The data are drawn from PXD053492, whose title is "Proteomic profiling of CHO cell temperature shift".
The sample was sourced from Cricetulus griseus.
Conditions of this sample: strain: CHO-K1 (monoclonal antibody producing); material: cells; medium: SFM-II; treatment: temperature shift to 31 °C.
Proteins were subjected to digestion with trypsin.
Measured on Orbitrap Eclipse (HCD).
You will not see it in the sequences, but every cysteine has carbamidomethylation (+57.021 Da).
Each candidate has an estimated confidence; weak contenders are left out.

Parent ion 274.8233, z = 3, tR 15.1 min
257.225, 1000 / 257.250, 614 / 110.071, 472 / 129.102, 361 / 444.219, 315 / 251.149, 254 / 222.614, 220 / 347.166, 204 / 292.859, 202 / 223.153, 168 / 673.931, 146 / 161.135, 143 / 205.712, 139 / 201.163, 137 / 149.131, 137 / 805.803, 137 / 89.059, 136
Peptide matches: {"HLKPGDR": "95%"}
Elemental formula: C35H59N13O10
Monoisotopic mass: 821.4508 Da
Explained intensity: 34%
Order not shown by the fragments: H1-L2, G5-R7
Peak labels: {"110.071": "Imm-H", "222.614": "y_4²⁺", "223.153": "a_2", "251.149": "b_2", "347.166": "y_3", "444.219": "y_4"}